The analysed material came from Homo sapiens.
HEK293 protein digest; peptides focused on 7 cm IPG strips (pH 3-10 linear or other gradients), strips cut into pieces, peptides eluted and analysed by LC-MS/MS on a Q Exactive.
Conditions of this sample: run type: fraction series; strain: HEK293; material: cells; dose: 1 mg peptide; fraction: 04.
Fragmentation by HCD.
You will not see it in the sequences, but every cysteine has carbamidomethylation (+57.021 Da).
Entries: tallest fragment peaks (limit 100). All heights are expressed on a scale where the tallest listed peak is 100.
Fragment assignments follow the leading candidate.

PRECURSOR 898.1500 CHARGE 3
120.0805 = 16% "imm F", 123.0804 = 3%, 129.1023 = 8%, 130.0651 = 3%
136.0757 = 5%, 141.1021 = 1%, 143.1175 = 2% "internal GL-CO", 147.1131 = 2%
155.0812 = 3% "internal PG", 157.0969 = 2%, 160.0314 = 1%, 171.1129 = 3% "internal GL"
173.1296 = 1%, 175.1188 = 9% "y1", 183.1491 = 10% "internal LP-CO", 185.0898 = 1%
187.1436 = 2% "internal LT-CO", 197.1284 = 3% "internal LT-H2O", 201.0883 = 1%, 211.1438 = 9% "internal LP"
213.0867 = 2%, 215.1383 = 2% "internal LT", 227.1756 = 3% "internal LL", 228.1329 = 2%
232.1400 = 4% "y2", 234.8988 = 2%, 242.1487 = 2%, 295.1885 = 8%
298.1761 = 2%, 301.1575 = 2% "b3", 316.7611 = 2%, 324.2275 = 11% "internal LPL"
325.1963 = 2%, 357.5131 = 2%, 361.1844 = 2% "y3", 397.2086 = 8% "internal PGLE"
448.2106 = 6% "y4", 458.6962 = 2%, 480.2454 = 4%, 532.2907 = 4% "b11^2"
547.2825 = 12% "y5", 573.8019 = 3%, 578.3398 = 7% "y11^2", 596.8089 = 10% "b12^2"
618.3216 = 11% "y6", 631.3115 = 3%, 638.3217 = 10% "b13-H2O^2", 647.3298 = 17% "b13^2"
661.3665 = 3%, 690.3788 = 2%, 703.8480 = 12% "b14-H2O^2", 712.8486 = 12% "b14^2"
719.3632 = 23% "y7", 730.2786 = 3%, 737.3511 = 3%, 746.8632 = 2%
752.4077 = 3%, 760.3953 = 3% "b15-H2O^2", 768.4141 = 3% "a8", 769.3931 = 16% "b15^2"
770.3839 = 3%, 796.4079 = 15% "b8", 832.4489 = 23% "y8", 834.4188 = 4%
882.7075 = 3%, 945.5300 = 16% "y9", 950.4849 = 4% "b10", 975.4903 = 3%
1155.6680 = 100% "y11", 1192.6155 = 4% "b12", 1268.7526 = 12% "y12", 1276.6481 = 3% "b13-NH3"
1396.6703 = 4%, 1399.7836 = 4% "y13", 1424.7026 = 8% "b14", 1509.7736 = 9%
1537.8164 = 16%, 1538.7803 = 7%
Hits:
* GSRPPPGFPGLETMLPLLLTAVSEGR, confident
Modifications: none
Formula: C121H198N32O35S
Mass error: -5.1 ppm
Intensity explained: 77%
Cleavages seen: 17 of 25
Species: Homo sapiens
Precursor neutral mass: 2691.428 Da